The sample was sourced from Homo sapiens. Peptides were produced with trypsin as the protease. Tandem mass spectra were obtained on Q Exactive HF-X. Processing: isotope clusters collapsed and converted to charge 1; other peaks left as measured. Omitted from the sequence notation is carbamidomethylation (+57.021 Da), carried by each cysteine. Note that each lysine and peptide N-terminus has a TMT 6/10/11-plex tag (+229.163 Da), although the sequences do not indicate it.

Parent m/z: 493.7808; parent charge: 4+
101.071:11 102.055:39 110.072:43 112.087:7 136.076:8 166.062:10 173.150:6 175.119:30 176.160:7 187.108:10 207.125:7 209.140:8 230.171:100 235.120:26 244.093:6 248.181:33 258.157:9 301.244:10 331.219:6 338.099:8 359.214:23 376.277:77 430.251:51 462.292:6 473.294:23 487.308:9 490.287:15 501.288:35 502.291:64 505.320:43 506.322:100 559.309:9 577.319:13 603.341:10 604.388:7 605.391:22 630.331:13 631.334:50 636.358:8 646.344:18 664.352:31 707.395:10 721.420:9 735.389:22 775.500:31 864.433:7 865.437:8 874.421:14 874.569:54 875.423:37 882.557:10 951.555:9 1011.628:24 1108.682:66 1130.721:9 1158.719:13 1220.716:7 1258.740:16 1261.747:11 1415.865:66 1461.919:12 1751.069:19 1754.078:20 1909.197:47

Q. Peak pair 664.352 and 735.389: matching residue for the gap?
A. Between the peaks lies a gap of 71.037, matching alanine (A), for which the residue mass is 71.037.

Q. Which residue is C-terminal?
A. Arginine, written R.

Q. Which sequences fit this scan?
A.
#1 PYSSAEPHVSGVKR, 0.99

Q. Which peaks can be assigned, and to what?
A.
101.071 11 ?
102.055 39 immonium E
110.072 43 immonium H
112.087 7 immonium R-NH3
136.076 8 immonium Y
166.062 10 ?
173.150 6 ?
175.119 30 y(1)+
176.160 7 ?
187.108 10 ?
207.125 7 ?
209.140 8 ?
230.171 100 whole tag
235.120 26 ?
244.093 6 ?
248.181 33 ?
258.157 9 ?
301.244 10 ?
331.219 6 ?
338.099 8 ?
359.214 23 ?
376.277 77 ?
430.251 51 ?
462.292 6 a(2)+
473.294 23 ?
487.308 9 ?
490.287 15 b(2)+
501.288 35 ?
502.291 64 ?
505.320 43 ?
506.322 100 y(7)++
559.309 9 b(3)-H2O+
577.319 13 b(3)+
603.341 10 ?
604.388 7 ?
605.391 22 ?
630.331 13 ?
631.334 50 ?
636.358 8 a(4)+
646.344 18 b(4)-H2O+
664.352 31 b(4)+
707.395 10 a(5)+
721.420 9 ?
735.389 22 b(5)+
775.500 31 y(5)+
864.433 7 b(6)+
865.437 8 ?
874.421 14 ?
874.569 54 y(6)+
875.423 37 ?
882.557 10 ?
951.555 9 ?
1011.628 24 y(7)+
1108.682 66 y(8)+
1130.721 9 ?
1158.719 13 ?
1220.716 7 ?
1258.740 16 ?
1261.747 11 ?
1415.865 66 ?
1461.919 12 ?
1751.069 19 ?
1754.078 20 ?
1909.197 47 ?

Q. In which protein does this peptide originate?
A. Transcription intermediary factor 1-beta (TRIM28, Q13263), residues 457 to 470.

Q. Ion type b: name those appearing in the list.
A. b2, b3, b4, b5 and b6.

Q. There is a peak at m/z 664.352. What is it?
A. m/z 664.352 is due to b(4)+, that is, the first 4 residues (PYSS), charge 1+.